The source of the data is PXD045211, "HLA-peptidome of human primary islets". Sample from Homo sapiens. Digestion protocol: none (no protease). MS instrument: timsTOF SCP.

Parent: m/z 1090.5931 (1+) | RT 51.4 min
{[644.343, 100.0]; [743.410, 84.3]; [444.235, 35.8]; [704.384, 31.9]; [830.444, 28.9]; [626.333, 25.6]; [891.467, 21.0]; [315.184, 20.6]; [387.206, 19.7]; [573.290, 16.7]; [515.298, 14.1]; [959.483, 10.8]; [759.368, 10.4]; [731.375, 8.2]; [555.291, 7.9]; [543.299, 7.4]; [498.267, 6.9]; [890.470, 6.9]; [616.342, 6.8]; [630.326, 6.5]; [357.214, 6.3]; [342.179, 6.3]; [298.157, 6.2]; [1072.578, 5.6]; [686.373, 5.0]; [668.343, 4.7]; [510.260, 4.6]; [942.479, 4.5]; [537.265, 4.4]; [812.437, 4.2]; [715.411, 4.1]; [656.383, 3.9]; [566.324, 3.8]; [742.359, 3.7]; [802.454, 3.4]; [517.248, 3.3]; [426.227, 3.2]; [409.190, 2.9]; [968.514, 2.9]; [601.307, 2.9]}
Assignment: SLWKEVSEL
Probability: 99%
Modifications: none; Chemical formula: C50H79N11O16; Calculated monoisotopic mass: 1089.5706 Da; Mass error: +13.9 ppm; Matched intensity: 71%; Cleavages seen: 7 of 8; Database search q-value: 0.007; Measured neutral mass: 1089.586 Da; Stretches of unproven order: S1-L2
Matched peaks: y6 (704.38), y7 (890.47), b3 (387.21), b4 (515.30), b5 (644.34), b6 (743.41), b7 (830.44), b8 (959.48), y6-H2O (686.37), b4-NH3 (498.27), b5-H2O (626.33), b7-H2O (812.44), a5 (616.34), a6 (715.41), a7 (802.45), parent-H2O (1072.58), int WK (315.18), int KEV (357.21), int WKEV (543.30)